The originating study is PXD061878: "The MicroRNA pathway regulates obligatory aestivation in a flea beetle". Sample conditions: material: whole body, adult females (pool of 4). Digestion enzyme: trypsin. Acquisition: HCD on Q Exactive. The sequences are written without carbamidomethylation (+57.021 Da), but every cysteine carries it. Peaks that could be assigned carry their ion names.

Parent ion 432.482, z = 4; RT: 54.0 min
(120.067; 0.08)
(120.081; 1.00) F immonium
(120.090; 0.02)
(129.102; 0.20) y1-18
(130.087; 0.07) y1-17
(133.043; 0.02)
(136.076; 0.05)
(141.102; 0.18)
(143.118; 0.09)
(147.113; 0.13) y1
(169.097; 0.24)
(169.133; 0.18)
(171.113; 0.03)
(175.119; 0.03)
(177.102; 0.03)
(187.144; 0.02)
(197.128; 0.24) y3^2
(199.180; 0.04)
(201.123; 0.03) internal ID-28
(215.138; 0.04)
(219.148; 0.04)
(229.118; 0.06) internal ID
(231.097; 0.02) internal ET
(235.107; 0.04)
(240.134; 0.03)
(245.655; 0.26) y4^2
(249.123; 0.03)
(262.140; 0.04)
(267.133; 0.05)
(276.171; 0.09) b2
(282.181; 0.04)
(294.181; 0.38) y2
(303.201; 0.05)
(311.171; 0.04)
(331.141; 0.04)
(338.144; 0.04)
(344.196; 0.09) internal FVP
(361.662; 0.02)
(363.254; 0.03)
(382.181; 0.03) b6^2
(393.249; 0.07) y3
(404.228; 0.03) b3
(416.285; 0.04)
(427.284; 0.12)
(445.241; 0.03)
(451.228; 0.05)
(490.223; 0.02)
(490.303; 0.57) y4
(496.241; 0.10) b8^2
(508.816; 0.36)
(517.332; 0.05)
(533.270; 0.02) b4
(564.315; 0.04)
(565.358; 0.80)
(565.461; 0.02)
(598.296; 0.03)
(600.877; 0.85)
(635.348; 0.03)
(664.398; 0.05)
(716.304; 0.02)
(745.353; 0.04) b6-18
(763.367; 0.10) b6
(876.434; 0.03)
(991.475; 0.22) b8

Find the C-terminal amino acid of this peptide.
The residue is lysine (K).

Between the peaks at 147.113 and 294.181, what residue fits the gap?
With a residue mass of 147.068, phenylalanine (F) matches the gap of 147.068.

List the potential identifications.
1. FKQETEIDFVPVFK: very strong

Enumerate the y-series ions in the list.
y1, y2, y3 and y4.

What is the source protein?
Serpin domain-containing protein (PSYICH_LOCUS5996, A0A9P0CN97), residues 287 to 300.

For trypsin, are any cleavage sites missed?
n = 1; after K2.

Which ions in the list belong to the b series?
b2, b3, b4, b6 and b8.